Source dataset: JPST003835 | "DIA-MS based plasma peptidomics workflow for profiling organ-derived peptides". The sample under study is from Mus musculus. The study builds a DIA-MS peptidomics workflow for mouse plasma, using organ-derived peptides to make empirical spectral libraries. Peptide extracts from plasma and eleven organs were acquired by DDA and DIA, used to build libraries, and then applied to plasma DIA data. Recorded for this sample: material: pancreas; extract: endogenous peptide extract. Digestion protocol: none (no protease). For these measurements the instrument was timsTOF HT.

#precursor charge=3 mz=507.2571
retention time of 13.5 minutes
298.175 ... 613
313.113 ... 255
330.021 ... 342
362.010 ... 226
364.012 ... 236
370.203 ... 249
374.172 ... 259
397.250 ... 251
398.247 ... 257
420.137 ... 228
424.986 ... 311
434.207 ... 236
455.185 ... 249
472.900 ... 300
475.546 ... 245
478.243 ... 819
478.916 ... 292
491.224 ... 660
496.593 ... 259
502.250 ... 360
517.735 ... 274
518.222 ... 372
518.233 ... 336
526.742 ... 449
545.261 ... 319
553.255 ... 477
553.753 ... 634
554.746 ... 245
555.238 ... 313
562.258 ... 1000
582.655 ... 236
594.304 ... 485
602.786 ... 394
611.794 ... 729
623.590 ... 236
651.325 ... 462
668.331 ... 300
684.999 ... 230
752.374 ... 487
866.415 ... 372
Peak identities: y3 370.203; y5 594.304; y6 651.325; y7 752.374; y8 866.415; y9 2+ 491.224; y10 2+ 526.742; y11 2+ 562.258; y12 2+ 611.794; y13 2+ 668.331; y14 3+ 478.243; b3 298.175; b4 397.250; y10-H2O 2+ 517.735; y10-NH3 2+ 518.233; y11-H2O 2+ 553.255; y11-NH3 2+ 553.753; y12-H2O 2+ 602.786
Sequences that fit:
1) SPLVAADNTGSHTLH: 99%
Mods: none
Molecular formula: C64H102N20O23
Precursor mass error: +4.5 ppm
Bonds covered: 11 of 14
Protein match: RELT-like protein 1 (Rell1, Q8K2J7)
Position in protein: 24-38
Taxon: Mus musculus
Measured neutral mass: 1518.749 Da
Order not fixed by the main ion series: S11-H12, T13-H15